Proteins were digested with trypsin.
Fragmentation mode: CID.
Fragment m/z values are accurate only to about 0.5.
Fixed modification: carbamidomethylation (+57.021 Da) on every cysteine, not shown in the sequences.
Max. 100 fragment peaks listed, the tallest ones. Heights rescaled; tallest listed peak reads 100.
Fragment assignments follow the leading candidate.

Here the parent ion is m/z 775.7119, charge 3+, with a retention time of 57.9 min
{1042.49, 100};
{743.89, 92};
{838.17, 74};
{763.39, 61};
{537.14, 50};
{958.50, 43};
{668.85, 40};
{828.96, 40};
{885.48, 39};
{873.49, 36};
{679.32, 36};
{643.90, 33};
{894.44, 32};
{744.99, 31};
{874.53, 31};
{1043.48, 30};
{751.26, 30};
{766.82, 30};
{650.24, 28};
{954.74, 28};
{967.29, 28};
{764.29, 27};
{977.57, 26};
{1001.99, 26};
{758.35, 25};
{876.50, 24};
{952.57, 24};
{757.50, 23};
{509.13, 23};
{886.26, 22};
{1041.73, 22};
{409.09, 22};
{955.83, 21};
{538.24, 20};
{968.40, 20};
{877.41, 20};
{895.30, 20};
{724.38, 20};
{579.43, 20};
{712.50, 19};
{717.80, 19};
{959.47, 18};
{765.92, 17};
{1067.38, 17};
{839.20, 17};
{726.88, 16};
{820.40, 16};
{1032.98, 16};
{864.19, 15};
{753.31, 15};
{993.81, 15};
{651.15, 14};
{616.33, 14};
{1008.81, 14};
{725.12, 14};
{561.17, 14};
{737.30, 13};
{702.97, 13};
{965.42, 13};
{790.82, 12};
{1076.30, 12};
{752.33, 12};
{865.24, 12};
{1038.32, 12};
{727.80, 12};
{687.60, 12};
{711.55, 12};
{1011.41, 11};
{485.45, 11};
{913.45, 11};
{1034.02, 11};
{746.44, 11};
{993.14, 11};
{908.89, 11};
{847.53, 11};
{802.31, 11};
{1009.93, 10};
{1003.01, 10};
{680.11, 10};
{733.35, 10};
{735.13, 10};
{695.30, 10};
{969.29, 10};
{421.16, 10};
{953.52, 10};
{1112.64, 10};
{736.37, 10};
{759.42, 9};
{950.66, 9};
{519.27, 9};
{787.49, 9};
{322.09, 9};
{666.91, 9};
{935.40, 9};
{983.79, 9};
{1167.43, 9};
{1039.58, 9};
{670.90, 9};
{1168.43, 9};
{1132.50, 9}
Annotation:
| m/z | ion |
|---|---|
| 322.09 | y2 +FR |
| 409.09 | y3 +S |
| 537.14 | y4 +Q |
| 650.24 | y5 +L |
| 751.26 | y6 +T |
| 967.29 | y8 +ES |
| 1038.32 | y9 +A |
| 1167.43 | y10 +E |
| 726.88 | y12++ +RE |
| 790.82 | y13++ +Q |
| 847.53 | y14++ +L |
| 977.57 | y16++ +EM |
| 579.43 | b9++ |
| 643.90 | b10++ +E |
| 679.32 | b11++ +A |
| 743.89 | b12++ +E |
| 787.49 | b13++ +S |
| 894.44 | b15++ +TL |
| 958.50 | b16++ +Q |
| 1001.99 | b17++ +S |
| 828.96 | b14-H2O++ |
| 885.48 | b15-H2O++ |
| 838.17 | y7 or b14++ |
| 538.24 | y4 isotope |
| 651.15 | y5 isotope |
| 752.33 | y6 isotope |
| 968.40 | y8 isotope |
Best candidate: LQEEMLQREEAESTLQSFR picked at isotope +1, 90%
PTMs: none
Formula: C97H158N28O36S
Theoretical neutral mass: 2323.1114 Da
Cleavages seen: 13 of 18
Precursor neutral mass: 2324.114 Da (M+1 peak)